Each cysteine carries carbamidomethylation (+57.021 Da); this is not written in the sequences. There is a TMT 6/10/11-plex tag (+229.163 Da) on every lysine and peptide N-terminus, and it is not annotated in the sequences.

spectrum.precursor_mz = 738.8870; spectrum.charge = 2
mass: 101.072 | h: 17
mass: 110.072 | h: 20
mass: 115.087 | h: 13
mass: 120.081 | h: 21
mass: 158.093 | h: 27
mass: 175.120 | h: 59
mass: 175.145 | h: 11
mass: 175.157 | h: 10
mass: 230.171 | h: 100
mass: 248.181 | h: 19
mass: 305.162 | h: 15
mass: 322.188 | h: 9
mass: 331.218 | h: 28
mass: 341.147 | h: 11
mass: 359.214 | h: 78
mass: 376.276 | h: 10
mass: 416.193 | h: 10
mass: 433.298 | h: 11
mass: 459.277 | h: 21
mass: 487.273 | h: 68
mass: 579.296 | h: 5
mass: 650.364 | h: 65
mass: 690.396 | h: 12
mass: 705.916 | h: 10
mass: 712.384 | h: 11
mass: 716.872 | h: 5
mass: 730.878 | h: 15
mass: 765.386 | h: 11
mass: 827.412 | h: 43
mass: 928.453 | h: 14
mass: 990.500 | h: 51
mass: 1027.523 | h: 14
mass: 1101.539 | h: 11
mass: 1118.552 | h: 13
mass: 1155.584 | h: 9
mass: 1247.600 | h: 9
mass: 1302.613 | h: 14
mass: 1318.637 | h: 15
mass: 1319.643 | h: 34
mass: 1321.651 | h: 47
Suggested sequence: EQPQDTVQFR
Conf.: very high, 99%
Next best: -
Formula: C61[13C]4H102N17[15N]O21
Intensity explained: 72%
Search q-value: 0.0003
Source protein: Large ribosomal subunit protein uL23m (MRPL23, A0A669DRS6)
Residues: 35-44
Measured neutral mass: 1475.759 Da
Order not fixed by the main ion series: P3-Q4
Annotated peaks: 101.072 (imm(Q)) | 120.081 (imm(F)) | 158.093 (y1-NH3) | 175.120 (y1) | 230.171 (tag ion) | 305.162 (y2-NH3) | 322.188 (y2) | 331.218 (a1) | 341.147 (int(PQD)) | 359.214 (b1) | 459.277 (a2) | 487.273 (b2) | 650.364 (y5) | 712.384 (b4) | 765.386 (y6) | 827.412 (b5) | 928.453 (b6) | 990.500 (y8) | 1027.523 (b7) | 1101.539 (y9-NH3) | 1118.552 (y9) | 1155.584 (b8)

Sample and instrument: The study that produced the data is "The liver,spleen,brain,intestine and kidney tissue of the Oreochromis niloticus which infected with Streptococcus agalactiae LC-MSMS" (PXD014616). The biological material was derived from Oreochromis niloticus niloticus. Recorded for this sample: fraction: 5. The digestion used trypsin. Instrument used: Q Exactive. Fragmentation used: HCD.